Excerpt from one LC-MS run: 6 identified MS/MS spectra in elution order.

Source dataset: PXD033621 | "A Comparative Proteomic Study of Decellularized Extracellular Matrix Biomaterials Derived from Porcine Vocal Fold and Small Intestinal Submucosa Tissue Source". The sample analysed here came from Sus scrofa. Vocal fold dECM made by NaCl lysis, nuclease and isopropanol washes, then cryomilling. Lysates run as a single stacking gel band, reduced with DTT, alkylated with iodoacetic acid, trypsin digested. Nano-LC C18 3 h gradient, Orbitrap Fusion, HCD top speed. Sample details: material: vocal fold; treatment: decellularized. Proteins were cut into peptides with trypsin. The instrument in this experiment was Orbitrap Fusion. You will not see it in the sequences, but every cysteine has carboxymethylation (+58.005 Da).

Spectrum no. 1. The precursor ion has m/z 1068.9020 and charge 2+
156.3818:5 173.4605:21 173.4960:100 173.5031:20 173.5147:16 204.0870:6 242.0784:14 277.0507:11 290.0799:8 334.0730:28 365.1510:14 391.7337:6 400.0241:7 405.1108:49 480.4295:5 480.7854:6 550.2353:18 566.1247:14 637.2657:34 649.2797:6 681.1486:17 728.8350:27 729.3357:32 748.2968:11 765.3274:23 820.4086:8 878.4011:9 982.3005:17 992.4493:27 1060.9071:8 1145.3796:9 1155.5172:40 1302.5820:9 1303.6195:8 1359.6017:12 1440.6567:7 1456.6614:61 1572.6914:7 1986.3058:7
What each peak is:
277.0507 → b2
290.0799 → internal-CGA
334.0730 → b3
365.1510 → y3
405.1108 → b4
550.2353 → y5
566.1247 → b5
637.2657 → y6
681.1486 → b6
728.8350 → y13++
729.3357 → y13++ M+1
748.2968 → y7-NH3
765.3274 → y7
878.4011 → y8
982.3005 → b9
992.4493 → y9
1155.5172 → y10
1302.5820 → y11
1359.6017 → y12
1456.6614 → y13
Proposed peptide: DCGACDPGFYNLQSGQGCK
How sure: 0.99
Other candidates: none in contention

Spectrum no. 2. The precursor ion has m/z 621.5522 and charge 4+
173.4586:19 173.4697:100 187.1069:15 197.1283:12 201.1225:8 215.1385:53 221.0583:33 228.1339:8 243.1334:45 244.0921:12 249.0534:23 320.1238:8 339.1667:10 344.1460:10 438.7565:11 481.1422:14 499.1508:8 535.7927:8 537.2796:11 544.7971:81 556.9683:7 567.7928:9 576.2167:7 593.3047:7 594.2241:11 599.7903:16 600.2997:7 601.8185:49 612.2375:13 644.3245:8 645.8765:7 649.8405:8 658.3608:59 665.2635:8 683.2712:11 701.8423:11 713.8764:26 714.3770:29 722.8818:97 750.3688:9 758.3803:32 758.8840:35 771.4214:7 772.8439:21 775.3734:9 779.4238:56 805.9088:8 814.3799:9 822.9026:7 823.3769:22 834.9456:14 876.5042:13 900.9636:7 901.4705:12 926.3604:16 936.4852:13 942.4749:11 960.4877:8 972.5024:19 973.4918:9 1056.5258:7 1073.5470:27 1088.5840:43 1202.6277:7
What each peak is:
201.1225 → internal-SL
215.1385 → internal-LE-CO
221.0583 → a2
228.1339 → internal-LN
243.1334 → internal-LE
244.0921 → internal-DQ
249.0534 → b2
438.7565 → y7++
481.1422 → b4-H2O
499.1508 → b4
535.7927 → y9-H2O++
544.7971 → y9++
593.3047 → y10-NH3++
594.2241 → b5-H2O
601.8185 → y10++
612.2375 → b5
649.8405 → y11-NH3++
658.3608 → y11++
665.2635 → b6-H2O
683.2712 → b6
713.8764 → y12-H2O++
714.3770 → y12-H2O++ M+1
722.8818 → y12++
779.4238 → y13++
834.9456 → y14-NH3++
876.5042 → y7
900.9636 → y15++
901.4705 → y15++ M+1
926.3604 → b8
936.4852 → y16++
1088.5840 → y9
1202.6277 → y10
Proposed peptide: SCYSLADQLELNPDFSRPNKK
How sure: 0.99
Other candidates: none in contention

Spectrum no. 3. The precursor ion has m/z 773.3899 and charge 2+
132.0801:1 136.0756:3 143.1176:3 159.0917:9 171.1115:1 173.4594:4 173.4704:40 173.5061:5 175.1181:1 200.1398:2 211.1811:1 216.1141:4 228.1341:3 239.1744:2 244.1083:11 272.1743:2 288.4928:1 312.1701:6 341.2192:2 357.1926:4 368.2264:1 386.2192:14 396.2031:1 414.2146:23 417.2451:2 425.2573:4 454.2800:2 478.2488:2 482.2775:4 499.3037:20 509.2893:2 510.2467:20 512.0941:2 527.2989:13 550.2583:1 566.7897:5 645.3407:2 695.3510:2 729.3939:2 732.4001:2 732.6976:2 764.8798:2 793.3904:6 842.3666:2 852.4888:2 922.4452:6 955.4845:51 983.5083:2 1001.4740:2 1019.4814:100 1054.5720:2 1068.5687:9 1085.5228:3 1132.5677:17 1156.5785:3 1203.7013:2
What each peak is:
143.1176 → a2
159.0917 → immonium W
171.1115 → b2
175.1181 → y1
200.1398 → a3
216.1141 → internal-GW-CO
228.1341 → b3
244.1083 → internal-GW
357.1926 → internal-IGW
386.2192 → a4
396.2031 → b4-H2O
414.2146 → b4
478.2488 → y9-CH4SO++
499.3037 → a5
509.2893 → b5-H2O
510.2467 → y9++
527.2989 → b5
550.2583 → y4
566.7897 → y10++
729.3939 → y7-CH4SO
764.8798 → prec-NH3++
793.3904 → y7
922.4452 → y8
955.4845 → y9-CH4SO
1001.4740 → y9-H2O
1019.4814 → y9
1068.5687 → y10-CH4SO
1132.5677 → y10
Proposed peptide: GIGWLPEGSVEVM[Oxidation]R
How sure: 0.99
Other candidates: none in contention

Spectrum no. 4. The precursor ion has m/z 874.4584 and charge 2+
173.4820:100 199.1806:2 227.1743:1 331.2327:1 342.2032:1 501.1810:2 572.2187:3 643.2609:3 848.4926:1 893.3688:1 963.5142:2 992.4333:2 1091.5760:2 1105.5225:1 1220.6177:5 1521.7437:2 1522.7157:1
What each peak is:
199.1806 → a2
227.1743 → b2
331.2327 → y3
342.2032 → b3
848.4926 → y7
963.5142 → y8
1091.5760 → y9
1220.6177 → y10
1521.7437 → y13
Proposed peptide: LLDSVEQDFQLEIAK
How sure: 0.90
Other candidates: none in contention

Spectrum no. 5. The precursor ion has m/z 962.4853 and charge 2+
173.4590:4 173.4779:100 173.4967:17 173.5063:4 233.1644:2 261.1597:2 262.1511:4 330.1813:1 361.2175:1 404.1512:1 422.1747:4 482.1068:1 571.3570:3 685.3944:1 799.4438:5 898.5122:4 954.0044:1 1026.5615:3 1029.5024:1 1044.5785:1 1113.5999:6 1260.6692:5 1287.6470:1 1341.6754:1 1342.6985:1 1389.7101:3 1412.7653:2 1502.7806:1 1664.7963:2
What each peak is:
233.1644 → a2
261.1597 → b2
262.1511 → y2
361.2175 → y3
404.1512 → internal-CLE
422.1747 → b3
571.3570 → y5
685.3944 → y6
799.4438 → y7
898.5122 → y8
1026.5615 → y9
1113.5999 → y10
1260.6692 → y11
1389.7101 → y12
1502.7806 → y13
Proposed peptide: FLCLEFSQVNNPLVSR
How sure: 0.99
Other candidates: none in contention

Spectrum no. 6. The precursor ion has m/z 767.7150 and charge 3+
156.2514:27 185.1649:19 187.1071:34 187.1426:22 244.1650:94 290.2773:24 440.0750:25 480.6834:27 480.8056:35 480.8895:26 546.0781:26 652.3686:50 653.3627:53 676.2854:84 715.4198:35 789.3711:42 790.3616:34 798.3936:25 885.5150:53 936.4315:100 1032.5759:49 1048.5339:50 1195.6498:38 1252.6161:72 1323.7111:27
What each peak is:
244.1650 → y2
652.3686 → b7
676.2854 → y6
789.3711 → y7
936.4315 → y8
1048.5339 → b11
1252.6161 → b13
Proposed peptide: IPEALAGPPSDFGLFLSDDDPK
How sure: 0.90
Other candidates: none in contention